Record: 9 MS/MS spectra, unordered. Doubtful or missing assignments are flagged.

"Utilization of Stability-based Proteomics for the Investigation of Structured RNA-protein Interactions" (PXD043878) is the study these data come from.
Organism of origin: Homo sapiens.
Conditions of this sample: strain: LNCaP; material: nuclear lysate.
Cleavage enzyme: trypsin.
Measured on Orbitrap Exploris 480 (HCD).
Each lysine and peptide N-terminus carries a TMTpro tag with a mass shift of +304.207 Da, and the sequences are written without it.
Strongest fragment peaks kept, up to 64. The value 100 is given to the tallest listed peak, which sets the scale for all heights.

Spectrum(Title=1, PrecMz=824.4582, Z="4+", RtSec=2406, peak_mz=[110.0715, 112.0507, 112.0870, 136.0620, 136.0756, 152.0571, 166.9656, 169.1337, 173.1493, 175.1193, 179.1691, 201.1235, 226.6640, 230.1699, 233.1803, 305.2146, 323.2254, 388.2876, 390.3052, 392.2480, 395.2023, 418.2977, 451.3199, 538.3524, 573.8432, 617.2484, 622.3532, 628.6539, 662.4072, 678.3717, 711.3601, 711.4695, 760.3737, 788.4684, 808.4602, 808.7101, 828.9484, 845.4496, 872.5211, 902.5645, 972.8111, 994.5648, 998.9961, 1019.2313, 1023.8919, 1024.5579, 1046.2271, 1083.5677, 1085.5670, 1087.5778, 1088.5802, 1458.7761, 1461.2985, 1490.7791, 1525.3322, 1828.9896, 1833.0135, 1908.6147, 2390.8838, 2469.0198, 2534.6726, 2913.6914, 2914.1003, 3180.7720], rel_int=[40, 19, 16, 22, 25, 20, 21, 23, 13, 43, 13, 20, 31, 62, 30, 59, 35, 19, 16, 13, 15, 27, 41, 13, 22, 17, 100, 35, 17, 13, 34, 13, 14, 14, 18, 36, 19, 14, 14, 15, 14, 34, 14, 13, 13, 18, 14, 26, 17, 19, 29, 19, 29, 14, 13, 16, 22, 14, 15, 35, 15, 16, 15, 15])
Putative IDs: {"IVAERPGTN[+0.9840]STGPAPM[+15.9949]APPRAPGPLSK": "about even"}
Precursor neutral mass: 3293.804 Da
Labelled peaks: 622.3532 [b9 2+], 305.2146 [whole tag], 451.3199 [y1], 808.7101 [p-CH4SO 4+ isotope], 418.2977 [b1], 1083.5677 [b19 2+], 828.9484 [b14 2+], 808.4602 [p-CH4SO 4+], 662.4072 [y10 2+], 112.0870 [imm. R-NH3], 390.3052 [a1], 902.5645 [y6], 538.3524 [y2]

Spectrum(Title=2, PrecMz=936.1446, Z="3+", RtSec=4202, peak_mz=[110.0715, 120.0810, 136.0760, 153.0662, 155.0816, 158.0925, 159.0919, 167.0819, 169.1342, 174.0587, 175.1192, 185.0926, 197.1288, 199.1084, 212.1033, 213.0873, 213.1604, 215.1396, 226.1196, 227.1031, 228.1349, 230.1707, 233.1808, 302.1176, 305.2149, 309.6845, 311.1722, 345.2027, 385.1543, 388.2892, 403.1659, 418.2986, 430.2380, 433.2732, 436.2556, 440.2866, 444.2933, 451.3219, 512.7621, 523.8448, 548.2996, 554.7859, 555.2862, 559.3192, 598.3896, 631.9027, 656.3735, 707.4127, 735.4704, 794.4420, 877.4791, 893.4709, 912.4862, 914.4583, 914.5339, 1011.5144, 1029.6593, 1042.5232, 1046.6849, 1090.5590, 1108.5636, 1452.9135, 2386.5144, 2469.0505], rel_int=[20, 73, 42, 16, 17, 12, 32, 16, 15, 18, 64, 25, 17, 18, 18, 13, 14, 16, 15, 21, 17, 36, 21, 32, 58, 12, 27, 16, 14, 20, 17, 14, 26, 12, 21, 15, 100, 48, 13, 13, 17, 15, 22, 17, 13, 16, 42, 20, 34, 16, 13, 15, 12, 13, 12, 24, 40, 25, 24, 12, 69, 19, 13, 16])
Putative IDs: {"MLSASTM[+15.9949]LVQWEPPEEPN[+0.9840]GLVR selected as M+1": "more likely than not"}
Precursor neutral mass: 2805.412 Da (M+1 peak)
Labelled peaks: 444.2933 [y4], 1108.5636 [y10], 175.1192 [y1], 305.2149 [whole tag], 656.3735 [y6], 159.0919 [imm. W], 1042.5232 [b7], 1011.5144 [y9], 555.2862 [y10 2+ isotope], 436.2556 [b1], 707.4127 [b4], 559.3192 [y5], 794.4420 [b5], 554.7859 [y10 2+], 914.4583 [y8], 877.4791 [b6-H2O], 158.0925 [y1-NH3], 1090.5590 [y10-H2O]

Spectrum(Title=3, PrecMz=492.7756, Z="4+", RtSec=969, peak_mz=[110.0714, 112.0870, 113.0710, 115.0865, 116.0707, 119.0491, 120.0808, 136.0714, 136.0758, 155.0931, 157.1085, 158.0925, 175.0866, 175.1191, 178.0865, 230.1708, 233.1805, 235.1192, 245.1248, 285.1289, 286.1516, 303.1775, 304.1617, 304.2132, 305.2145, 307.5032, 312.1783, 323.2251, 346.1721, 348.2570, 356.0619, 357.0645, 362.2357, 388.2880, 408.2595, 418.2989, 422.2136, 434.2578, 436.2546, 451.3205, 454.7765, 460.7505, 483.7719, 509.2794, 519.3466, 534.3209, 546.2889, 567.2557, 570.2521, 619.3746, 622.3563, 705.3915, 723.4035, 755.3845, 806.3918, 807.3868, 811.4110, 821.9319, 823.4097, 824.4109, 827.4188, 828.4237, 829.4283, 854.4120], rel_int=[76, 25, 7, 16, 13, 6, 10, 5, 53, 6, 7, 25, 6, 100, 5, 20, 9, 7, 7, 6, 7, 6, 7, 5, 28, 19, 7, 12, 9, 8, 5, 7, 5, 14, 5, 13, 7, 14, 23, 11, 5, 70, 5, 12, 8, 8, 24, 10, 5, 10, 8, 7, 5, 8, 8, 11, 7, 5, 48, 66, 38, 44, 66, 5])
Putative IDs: {"ELPWPM[+15.9949]QARRAHR": "about even", "EMQARPPPPIPHHR selected as M+1": "less likely"}
More than one peptide fits the precursor and some of the fragments.
Precursor neutral mass: 1967.073 Da
Labelled peaks under the best match: 175.1191 [y1], 110.0714 [imm. H], 305.2145 [whole tag], 112.0870 [imm. R-NH3], 158.0925 [y1-NH3], 434.2578 [b1], 519.3466 [a2], 312.1783 [y2], 157.1085 [y1-H2O]

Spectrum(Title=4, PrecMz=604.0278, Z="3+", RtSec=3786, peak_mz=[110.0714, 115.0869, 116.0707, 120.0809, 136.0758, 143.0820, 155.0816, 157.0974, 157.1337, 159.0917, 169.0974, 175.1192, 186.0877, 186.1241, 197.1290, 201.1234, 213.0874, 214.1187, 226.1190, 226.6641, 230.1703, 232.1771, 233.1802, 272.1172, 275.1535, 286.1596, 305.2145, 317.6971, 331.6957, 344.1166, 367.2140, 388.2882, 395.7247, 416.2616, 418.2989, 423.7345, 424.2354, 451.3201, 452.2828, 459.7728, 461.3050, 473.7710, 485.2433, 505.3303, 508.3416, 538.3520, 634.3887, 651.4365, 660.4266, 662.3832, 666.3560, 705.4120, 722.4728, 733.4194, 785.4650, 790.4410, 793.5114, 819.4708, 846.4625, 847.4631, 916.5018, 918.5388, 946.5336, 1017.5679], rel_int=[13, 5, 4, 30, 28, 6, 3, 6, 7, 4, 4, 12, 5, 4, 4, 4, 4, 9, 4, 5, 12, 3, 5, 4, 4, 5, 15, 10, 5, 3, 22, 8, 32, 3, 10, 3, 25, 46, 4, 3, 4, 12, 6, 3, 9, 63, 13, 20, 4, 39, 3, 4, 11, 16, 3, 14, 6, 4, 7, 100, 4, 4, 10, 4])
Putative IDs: {"D[-18.0106]FLAGGVAAAISK": "highly likely"}
Precursor mass error: -1.7 ppm; Cleavages seen: 10 of 12; Precursor neutral mass: 1809.062 Da
Labelled peaks: 847.4631 [b6], 538.3520 [y2], 451.3201 [y1], 662.3832 [b3], 120.0809 [imm. F], 651.4365 [y3], 733.4194 [b4], 305.2145 [whole tag], 790.4410 [b5], 634.3887 [a3], 722.4728 [y4], 946.5336 [b7], 214.1187 [internal GGV], 143.0820 [internal AA], 793.5114 [y5], 157.0974 [internal GV], 186.0877 [internal AGG], 115.0869 [internal AA-CO], 1017.5679 [b8], 819.4708 [a6], 918.5388 [a7], 201.1234 [internal IS]

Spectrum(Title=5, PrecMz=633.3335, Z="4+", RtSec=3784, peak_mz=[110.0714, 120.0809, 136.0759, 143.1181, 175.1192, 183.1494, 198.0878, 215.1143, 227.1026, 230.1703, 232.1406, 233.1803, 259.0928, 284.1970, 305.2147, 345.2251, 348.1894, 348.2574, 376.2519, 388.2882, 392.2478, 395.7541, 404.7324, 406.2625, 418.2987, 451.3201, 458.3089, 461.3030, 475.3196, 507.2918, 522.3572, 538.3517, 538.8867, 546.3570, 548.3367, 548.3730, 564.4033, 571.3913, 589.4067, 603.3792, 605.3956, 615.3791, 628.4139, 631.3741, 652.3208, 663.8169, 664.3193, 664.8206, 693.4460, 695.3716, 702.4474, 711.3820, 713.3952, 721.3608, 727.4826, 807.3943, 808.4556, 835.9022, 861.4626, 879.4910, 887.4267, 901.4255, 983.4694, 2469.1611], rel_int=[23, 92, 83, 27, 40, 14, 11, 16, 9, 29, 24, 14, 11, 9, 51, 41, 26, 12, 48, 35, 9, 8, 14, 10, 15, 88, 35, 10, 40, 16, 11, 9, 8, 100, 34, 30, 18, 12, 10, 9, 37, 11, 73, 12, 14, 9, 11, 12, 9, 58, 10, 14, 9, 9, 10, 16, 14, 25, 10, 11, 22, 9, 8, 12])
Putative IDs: {"TSMTEEYRVPDGMVGLIIGR selected as M+2": "almost certain"}
Cleavages seen: 11 of 19; Precursor neutral mass: 2529.305 Da (M+2 peak)
Labelled peaks: 136.0759 [imm. Y], 628.4139 [y6], 305.2147 [whole tag], 345.2251 [y3], 175.1192 [y1], 458.3089 [y4], 835.9022 [b12 2+], 232.1406 [y2], 807.3943 [b11 2+], 215.1143 [y2-NH3], 571.3913 [y5], 406.2625 [b1], 727.4826 [y7], 901.4255 [b13 2+], 284.1970 [internal GLI], 983.4694 [b6]

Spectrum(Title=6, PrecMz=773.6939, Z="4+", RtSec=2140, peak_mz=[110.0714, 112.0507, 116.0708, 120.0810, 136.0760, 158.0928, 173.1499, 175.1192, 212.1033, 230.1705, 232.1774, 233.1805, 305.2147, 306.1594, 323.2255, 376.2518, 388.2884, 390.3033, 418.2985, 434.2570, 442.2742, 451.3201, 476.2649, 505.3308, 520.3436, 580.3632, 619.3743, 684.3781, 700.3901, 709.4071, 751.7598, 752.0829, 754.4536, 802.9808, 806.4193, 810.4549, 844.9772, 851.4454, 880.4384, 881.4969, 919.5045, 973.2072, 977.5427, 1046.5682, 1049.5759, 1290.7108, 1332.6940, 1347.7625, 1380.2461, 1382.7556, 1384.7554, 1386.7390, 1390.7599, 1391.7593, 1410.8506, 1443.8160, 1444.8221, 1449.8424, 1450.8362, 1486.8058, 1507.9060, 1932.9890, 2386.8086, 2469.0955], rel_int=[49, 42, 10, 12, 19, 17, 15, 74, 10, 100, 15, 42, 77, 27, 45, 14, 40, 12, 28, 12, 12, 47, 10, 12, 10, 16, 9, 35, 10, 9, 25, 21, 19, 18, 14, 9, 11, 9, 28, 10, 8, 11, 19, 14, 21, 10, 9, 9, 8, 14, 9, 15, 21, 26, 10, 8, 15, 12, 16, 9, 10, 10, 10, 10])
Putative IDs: {"LSMEDSKSPPPKATEEK selected as M+1": "almost certain"}
Cleavages seen: 12 of 16; Precursor neutral mass: 3090.746 Da (M+1 peak)
Labelled peaks: 305.2147 [whole tag], 451.3201 [y1], 880.4384 [b5], 418.2985 [b1], 754.4536 [y8 2+], 802.9808 [y9 2+], 580.3632 [y2], 1382.7556 [b7-NH3], 390.3033 [a1], 505.3308 [b2], 700.3901 [b7 2+], 1410.8506 [y7], 1507.9060 [y8], 881.4969 [y5], 810.4549 [y4], 709.4071 [y3], 1486.8058 [b8]

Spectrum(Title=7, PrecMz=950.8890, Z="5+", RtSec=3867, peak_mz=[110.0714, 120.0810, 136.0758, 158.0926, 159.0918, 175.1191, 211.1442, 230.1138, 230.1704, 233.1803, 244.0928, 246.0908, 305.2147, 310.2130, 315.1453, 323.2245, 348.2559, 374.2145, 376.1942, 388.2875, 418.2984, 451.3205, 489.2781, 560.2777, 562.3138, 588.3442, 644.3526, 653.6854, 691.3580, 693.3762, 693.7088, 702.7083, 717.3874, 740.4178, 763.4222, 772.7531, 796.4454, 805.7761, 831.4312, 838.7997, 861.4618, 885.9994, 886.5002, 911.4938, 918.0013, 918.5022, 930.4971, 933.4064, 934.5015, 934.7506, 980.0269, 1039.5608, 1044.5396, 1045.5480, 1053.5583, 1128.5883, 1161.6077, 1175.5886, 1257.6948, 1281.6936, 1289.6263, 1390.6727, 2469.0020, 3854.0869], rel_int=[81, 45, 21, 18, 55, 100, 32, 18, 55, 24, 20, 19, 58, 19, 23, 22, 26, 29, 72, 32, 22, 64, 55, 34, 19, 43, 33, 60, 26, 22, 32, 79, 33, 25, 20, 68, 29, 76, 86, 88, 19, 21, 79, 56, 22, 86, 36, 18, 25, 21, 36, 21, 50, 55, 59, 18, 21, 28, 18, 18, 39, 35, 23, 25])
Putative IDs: {"AADEVAEGKLNDHFPLVVWQTGSGTQTNMNVNEVISNR selected as M+1": "highly likely"}
Cleavages seen: 21 of 37; Precursor neutral mass: 4749.409 Da (M+1 peak)
Labelled peaks: 175.1191 [y1], 838.7997 [b18 3+], 831.4312 [y7], 110.0714 [imm. H], 702.7083 [b14 3+], 805.7761 [b17 3+], 376.1942 [y3], 772.7531 [b16 3+], 653.6854 [b13 3+], 1053.5583 [b14 2+], 305.2147 [whole tag], 911.4938 [b12 2+], 159.0918 [imm. W], 489.2781 [y4], 1045.5480 [y9 isotope], 1044.5396 [y9], 120.0810 [imm. F], 588.3442 [y5], 1289.6263 [y11], 930.4971 [y8], 980.0269 [b13 2+], 1390.6727 [y12], 717.3874 [y6], 211.1442 [internal PL], 1175.5886 [y10], 691.3580 [b4], 348.2559 [a1], 740.4178 [b9 2+], 315.1453 [internal WQ], 244.0928 [internal NE], 562.3138 [b3], 310.2130 [internal PLV], 861.4618 [b6], 246.0908 [internal NM], 1257.6948 [b18 2+], 230.1138 [internal QT], 158.0926 [y1-NH3]

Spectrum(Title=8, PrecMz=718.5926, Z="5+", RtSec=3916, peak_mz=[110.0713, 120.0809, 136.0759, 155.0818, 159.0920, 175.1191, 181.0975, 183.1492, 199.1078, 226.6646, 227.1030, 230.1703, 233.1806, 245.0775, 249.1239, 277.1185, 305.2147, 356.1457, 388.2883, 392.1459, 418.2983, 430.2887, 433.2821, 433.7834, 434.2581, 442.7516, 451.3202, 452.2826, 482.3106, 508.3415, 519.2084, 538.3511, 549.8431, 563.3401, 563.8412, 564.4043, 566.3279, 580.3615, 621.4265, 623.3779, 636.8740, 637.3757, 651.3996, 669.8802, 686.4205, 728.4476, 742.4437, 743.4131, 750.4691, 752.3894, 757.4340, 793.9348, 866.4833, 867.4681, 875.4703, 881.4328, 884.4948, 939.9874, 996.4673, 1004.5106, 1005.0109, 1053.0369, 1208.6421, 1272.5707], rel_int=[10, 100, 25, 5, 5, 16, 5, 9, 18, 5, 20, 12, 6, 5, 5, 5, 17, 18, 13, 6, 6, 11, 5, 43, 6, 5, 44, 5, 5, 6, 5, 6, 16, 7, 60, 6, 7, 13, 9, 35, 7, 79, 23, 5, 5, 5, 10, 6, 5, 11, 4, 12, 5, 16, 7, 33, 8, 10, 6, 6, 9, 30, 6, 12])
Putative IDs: {"EKPYFPIPEEYTFIQNVPLEDRVR selected as M+1": "almost certain"}
Cleavages seen: 15 of 23; Precursor neutral mass: 3587.927 Da (M+1 peak)
Labelled peaks: 120.0809 [imm. F], 637.3757 [b5 2+], 563.8412 [b4 2+], 433.7834 [b2 2+], 1053.0369 [y17 2+], 136.0759 [imm. Y], 227.1030 [internal PE], 356.1457 [internal PEE], 199.1078 [internal PE-CO], 305.2147 [whole tag], 175.1191 [y1], 867.4681 [y7-NH3], 793.9348 [y13 2+], 430.2887 [y3], 939.9874 [y15 2+], 742.4437 [b7 2+], 1005.0109 [y16 2+ isotope], 884.4948 [y7], 875.4703 [y14 2+], 434.2581 [b1], 1004.5106 [y16 2+], 743.4131 [y12 2+], 1208.6421 [y10-NH3], 245.0775 [internal ED], 482.3106 [b3 2+], 866.4833 [y7-H2O], 249.1239 [internal TF], 669.8802 [y11 2+], 442.7516 [y7 2+], 519.2084 [internal PEEY]

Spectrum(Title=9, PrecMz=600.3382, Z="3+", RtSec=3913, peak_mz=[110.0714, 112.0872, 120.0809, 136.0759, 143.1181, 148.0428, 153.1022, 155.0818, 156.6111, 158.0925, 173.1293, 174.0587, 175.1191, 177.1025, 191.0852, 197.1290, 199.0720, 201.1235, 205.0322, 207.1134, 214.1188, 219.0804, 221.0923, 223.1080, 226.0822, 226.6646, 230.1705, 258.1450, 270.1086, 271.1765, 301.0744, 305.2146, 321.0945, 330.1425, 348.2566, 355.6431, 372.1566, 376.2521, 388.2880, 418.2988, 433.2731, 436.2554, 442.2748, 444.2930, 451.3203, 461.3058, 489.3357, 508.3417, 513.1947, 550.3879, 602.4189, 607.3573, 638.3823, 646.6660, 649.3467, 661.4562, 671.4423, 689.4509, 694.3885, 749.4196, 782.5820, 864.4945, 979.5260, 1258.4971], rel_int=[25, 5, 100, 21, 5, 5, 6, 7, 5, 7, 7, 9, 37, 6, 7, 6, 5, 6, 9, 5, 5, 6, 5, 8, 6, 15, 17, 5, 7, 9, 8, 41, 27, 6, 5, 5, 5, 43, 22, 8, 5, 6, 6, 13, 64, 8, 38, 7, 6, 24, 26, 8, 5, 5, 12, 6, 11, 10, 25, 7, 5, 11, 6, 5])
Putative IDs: {"AILSMN[+0.9840]GLSYGVIR": "highly likely"}
Precursor mass error: -3.1 ppm; Cleavages seen: 10 of 13; Precursor neutral mass: 1797.993 Da
Labelled peaks: 376.2521 [b1], 305.2146 [whole tag], 489.3357 [b2], 175.1191 [y1], 602.4189 [b3], 694.3885 [y6], 136.0759 [imm. Y], 444.2930 [y4], 864.4945 [y8], 671.4423 [b4-H2O], 689.4509 [b4], 271.1765 [y2-NH3], 607.3573 [y5], 158.0925 [y1-NH3], 979.5260 [y9], 661.4562 [a4], 348.2566 [a1], 112.0872 [imm. R-NH3], 258.1450 [internal GLS]